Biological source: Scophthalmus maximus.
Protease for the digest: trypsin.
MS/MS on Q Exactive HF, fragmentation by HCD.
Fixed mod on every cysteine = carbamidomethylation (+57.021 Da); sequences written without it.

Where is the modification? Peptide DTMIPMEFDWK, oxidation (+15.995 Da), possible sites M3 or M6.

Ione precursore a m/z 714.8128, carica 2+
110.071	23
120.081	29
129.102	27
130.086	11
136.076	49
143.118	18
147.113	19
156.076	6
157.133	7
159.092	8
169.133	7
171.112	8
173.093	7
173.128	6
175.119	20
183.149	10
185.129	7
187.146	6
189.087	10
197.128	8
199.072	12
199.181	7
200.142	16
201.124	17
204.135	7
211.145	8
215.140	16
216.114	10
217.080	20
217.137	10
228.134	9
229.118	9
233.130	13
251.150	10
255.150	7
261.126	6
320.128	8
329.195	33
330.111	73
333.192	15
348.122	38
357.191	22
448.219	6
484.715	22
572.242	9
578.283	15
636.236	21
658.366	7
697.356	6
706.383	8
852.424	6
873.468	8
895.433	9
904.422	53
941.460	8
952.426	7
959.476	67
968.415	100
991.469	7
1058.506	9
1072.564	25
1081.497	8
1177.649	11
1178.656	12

Result: site M6, DTMIPM[+15.9949]EFDWK. Checked against b3 at 348.122, y7^2 at 484.715 and y7 at 968.415: M6 fits, no fit for M3.

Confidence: 99%
Interpreted peaks: 968.415 y7; 330.111 b3-H2O; 904.422 y7-CH4SO; 348.122 b3; 120.081 imm. F; 129.102 y1-H2O; 484.715 y7^2; 636.236 int(PM[+15.9949]EFD); 217.080 b2; 147.113 y1; 333.192 y2; 199.072 b2-H2O; 130.086 y1-NH3; 189.087 a2; 320.128 a3; 159.092 imm. W; 1081.497 y8; 448.219 y3